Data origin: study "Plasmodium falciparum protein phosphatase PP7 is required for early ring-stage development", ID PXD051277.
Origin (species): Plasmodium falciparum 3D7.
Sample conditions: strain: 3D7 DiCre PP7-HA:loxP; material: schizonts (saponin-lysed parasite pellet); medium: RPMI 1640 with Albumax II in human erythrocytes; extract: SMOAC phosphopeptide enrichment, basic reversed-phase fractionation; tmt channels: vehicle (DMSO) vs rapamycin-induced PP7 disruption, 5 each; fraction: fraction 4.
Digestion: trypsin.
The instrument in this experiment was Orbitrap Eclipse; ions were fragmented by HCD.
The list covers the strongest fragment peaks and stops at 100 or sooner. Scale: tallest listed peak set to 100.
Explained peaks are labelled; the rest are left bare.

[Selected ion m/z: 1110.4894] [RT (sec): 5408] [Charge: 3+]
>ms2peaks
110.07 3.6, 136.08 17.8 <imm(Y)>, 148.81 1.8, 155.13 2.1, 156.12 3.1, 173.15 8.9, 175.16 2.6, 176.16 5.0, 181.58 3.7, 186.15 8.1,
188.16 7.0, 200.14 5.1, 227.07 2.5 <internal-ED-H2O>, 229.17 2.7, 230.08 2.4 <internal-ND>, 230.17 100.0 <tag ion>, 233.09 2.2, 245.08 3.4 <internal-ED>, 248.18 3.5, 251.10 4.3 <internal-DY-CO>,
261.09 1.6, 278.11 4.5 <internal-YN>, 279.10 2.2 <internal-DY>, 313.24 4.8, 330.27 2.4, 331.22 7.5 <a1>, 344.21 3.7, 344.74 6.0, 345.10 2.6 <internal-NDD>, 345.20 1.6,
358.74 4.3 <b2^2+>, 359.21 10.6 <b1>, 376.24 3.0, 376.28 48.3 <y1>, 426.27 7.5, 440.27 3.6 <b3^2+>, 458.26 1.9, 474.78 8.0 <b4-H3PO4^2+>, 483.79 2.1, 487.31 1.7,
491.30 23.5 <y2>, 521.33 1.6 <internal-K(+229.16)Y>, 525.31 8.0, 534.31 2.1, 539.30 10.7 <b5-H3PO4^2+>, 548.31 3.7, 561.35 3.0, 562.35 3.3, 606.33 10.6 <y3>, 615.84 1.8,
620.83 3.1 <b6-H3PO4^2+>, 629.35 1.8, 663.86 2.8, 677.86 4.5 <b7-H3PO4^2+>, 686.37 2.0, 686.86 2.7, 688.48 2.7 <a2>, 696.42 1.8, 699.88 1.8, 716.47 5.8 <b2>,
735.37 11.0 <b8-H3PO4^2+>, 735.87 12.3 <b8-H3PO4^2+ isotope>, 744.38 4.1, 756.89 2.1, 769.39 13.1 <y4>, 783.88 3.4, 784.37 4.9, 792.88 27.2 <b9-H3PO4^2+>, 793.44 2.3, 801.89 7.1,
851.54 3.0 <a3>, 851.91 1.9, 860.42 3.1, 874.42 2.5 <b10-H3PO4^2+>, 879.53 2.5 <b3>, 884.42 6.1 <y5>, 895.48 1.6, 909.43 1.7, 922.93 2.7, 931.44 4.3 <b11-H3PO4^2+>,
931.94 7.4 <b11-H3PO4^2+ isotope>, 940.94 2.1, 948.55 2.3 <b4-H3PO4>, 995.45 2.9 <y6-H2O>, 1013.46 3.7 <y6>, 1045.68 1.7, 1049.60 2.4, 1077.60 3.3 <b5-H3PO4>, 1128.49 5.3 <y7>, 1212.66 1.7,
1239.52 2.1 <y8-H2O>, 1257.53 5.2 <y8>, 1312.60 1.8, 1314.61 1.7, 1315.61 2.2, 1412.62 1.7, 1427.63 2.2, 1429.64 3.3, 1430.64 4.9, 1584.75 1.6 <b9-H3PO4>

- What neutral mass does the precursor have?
  From (m/z − 1.00728) × 3 we get 3328.446 Da.

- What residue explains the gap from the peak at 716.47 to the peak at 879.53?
  Peak-to-peak difference 163.06; matches tyrosine (Y), residue mass 163.06.

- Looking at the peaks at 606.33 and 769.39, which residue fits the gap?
  The gap equals 163.06 and corresponds to tyrosine (Y), which has a residue mass of 163.06.

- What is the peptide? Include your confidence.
  (+229.16)-EK(+229.16)YS(+79.97)EYNDDYNIEDEDYDDK(+229.16)
Confidence: 99%

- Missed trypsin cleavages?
  The enzyme failed to cut after K2, giving a count of 1.

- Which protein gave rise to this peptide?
  Gamma-tubulin complex component, putative (PF3D7_0933500, Q8I2I3), residues 948 to 967.

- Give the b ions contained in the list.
  b1, b2 and b3.